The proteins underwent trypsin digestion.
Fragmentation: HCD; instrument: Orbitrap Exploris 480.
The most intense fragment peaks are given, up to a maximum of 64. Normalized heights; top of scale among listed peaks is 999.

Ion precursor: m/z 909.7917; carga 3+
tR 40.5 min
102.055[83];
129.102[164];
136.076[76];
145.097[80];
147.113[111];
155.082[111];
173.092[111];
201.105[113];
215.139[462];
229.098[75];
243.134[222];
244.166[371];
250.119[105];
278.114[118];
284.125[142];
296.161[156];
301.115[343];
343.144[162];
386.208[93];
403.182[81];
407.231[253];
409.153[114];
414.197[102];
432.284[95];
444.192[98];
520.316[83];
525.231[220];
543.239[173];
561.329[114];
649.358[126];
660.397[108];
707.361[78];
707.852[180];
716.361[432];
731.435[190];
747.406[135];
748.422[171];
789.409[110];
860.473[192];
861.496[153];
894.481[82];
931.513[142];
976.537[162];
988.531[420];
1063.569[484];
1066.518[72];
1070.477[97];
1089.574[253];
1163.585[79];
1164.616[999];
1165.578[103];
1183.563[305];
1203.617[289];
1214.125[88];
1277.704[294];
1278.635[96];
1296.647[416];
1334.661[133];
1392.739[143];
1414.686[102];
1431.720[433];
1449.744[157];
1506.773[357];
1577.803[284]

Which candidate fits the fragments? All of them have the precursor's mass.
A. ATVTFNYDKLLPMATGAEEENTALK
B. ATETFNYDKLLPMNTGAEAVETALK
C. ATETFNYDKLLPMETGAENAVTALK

Option B, ATETFNYDKLLPMNTGAEAVETALK. A count of matched b and y ions gives 3 for A, 18 for B and 12 for C.

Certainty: firm, 99%
Ion assignments: 102.055 imm E, 129.102 y(1)-H2O, 136.076 imm Y, 145.097 a(2), 147.113 y(1), 155.082 b(2)-H2O, 173.092 b(2), 284.125 b(3)-H2O, 343.144 int. PMN, 403.182 b(4), 432.284 y(4), 444.192 int. PMNT, 561.329 y(5), 660.397 y(6), 707.361 y(14)-H2O(2+), 707.852 y(14)-NH3(2+), 716.361 y(14)(2+), 731.435 y(7), 860.473 y(8), 931.513 y(9), 988.531 y(10), 1070.477 b(9), 1089.574 y(11), 1183.563 b(10), 1203.617 y(12), 1278.635 b(11)-H2O, 1296.647 b(11), 1334.661 y(13), 1414.686 y(14)-NH3, 1431.720 y(14)